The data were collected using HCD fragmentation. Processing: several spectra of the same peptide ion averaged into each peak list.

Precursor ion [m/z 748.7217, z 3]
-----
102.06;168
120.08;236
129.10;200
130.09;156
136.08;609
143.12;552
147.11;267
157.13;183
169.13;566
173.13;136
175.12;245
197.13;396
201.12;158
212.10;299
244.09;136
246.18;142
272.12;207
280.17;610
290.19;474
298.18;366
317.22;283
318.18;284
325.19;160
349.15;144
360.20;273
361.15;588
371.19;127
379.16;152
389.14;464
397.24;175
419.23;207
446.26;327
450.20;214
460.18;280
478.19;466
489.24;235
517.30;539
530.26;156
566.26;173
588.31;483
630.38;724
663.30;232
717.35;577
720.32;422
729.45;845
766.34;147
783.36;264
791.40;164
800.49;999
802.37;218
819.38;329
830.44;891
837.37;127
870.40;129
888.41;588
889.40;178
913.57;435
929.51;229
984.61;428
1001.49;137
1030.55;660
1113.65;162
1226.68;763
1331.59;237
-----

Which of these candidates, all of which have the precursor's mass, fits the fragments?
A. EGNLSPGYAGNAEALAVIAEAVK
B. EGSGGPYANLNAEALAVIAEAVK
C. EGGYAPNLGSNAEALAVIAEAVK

(C)

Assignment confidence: 0.99
Fragment annotation: y1+ 147.11 | y2+ 246.18 | y3+ 317.22 | y4+ 446.26 | y5+ 517.30 | y6+ 630.38 | y7+ 729.45 | y8+ 800.49 | y9+ 913.57 | y10+ 984.61 | y11+ 1113.65 | b3+ 244.09 | b5+ 478.19 | b8+ 802.37 | b14+ 1331.59 | y1-H2O+ 129.10 | y1-NH3+ 130.09 | b4-H2O+ 389.14 | b5-H2O+ 460.18 | a1+ 102.06 | a5+ 450.20 | internal AEA 272.12 | internal PNL 325.19 | internal GGYA 349.15 | internal AEAV 371.19 | imm(Y) 136.08